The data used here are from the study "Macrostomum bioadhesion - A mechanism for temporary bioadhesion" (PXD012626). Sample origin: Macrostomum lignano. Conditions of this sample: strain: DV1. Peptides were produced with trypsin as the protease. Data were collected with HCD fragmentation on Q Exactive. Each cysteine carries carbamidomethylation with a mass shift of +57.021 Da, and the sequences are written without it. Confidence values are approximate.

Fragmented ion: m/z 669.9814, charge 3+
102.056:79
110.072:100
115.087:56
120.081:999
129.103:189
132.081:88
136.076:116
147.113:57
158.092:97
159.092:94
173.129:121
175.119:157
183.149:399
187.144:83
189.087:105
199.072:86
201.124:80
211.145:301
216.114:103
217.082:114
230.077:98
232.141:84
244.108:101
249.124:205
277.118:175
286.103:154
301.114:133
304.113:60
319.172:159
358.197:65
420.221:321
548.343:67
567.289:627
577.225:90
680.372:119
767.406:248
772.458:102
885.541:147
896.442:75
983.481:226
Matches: {"FENDAFSTISESLFTSGR": "99%"}
Modified residues: none; Elemental formula: C88H130N22O32; Precursor error: +0.1 ppm; Matched intensity: 69%; Cleavages seen: 11 of 17; Measured neutral mass: 2006.922 Da; Stretches of unproven order: F1-E2, N3-A5, F6-I9
Explained peaks:
102.056: E immonium
120.081: F immonium
158.092: y(1)-NH3
173.129: int(IS-CO)
175.119: y(1)
189.087: int(ST)
199.072: int(SE-H2O)
201.124: int(IS)
217.082: int(SE)
230.077: int(ND)
232.141: y(2)
249.124: a(2)
277.118: b(2)
286.103: int(SES-H2O)
301.114: int(NDA)
304.113: int(SES)
319.172: y(3)
420.221: y(4)
567.289: y(5)
577.225: b(5)
680.372: y(6)
767.406: y(7)
896.442: y(8)
983.481: y(9)